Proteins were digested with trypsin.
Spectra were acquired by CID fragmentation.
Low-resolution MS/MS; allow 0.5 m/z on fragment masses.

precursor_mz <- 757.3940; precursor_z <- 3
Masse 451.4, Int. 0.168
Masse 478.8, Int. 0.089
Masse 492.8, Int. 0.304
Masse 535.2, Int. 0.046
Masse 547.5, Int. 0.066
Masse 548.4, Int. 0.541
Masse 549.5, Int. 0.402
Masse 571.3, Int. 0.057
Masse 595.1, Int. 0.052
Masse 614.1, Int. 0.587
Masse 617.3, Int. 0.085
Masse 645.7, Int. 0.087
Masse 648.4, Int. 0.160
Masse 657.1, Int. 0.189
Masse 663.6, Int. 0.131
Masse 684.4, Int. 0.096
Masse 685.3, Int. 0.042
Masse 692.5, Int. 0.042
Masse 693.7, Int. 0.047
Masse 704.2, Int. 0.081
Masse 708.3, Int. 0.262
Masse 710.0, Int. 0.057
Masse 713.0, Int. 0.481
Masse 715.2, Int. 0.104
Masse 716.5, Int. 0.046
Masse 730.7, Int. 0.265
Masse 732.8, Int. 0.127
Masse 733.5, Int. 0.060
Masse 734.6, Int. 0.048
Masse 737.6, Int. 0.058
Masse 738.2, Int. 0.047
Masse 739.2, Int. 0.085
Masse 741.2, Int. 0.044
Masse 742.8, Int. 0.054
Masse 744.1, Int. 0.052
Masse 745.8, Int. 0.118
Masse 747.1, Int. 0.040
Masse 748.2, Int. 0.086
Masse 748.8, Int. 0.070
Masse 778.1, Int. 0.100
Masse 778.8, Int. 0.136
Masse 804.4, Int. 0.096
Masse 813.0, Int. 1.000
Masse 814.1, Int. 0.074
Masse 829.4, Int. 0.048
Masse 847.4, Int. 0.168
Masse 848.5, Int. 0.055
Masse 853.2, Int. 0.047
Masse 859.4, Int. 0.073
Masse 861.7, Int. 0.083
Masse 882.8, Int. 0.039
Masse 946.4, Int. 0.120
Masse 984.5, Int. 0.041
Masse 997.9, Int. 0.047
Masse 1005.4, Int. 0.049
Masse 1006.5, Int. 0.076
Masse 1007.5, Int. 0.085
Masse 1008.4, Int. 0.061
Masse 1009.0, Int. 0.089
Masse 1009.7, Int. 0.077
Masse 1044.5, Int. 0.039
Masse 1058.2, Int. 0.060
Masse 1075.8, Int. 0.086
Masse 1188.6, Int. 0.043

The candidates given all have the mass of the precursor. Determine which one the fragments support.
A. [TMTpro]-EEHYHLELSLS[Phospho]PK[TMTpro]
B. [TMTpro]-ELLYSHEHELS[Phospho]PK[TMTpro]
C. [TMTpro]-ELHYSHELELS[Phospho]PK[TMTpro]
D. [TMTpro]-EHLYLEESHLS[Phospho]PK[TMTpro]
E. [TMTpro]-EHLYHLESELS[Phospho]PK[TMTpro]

Answer E: [TMTpro]-EHLYHLESELS[Phospho]PK[TMTpro].

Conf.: 98%
Peak identities:
- 813.0: b11-H3PO4(2+)
- 614.1: b7(2+)
- 548.4: y2
- 492.8: b5(2+)
- 847.4: b4
- 451.4: y1
- 648.4: b8-H2O(2+)
- 778.8: b10(2+)
- 663.6: y9-H3PO4(2+)
- 684.4: b3
- 861.7: b12-H3PO4(2+) or b11(2+)
- 859.4: y5-H3PO4
- 571.3: b2
- 848.5: b4 iso1
- 829.4: b4-H2O
- 1188.6: y8-H3PO4
- 685.3: b3 iso1
- 984.5: b5
- 1044.5: y6